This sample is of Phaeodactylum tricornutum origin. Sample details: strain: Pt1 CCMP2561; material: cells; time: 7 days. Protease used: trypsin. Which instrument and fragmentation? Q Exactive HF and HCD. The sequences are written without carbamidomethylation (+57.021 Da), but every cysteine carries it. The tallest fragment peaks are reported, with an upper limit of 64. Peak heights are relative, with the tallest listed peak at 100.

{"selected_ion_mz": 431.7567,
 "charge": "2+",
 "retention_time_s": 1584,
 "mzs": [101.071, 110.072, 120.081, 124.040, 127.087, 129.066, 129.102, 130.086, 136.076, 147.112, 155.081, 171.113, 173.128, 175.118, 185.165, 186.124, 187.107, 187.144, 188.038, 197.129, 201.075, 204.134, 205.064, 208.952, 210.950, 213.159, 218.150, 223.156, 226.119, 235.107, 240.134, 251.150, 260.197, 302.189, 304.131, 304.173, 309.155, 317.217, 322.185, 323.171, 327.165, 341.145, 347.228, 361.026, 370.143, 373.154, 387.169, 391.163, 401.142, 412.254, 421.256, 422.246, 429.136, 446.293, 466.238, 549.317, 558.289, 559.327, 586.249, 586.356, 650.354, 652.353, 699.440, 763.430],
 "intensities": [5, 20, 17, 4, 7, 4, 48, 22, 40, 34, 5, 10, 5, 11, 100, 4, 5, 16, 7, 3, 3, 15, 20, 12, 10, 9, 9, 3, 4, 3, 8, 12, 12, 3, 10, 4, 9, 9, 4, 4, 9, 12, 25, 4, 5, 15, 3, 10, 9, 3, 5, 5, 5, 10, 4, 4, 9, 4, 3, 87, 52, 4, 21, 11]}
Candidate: VIGM(+15.99)VSIK
Assignment confidence: 0.99
Modifications: oxidation on M4 | Explained intensity: 53% | Bonds covered: 6 of 7 | Source protein: CBS domain-containing protein (PHATRDRAFT_47178, B7G2R8) | Neutral mass: 861.499 Da | Residues whose order the peaks leave open: G3-M4
What each peak is: 129.102 y1-H2O, 130.086 y1-NH3, 147.112 y1, 185.165 a2, 213.159 b2, 260.197 y2, 304.131 internal-GM(+15.99)V, 347.228 y3, 391.163 internal-GM(+15.99)VS, 446.293 y4, 586.356 y6-CH4SO, 650.354 y6, 699.440 y7-CH4SO, 763.430 y7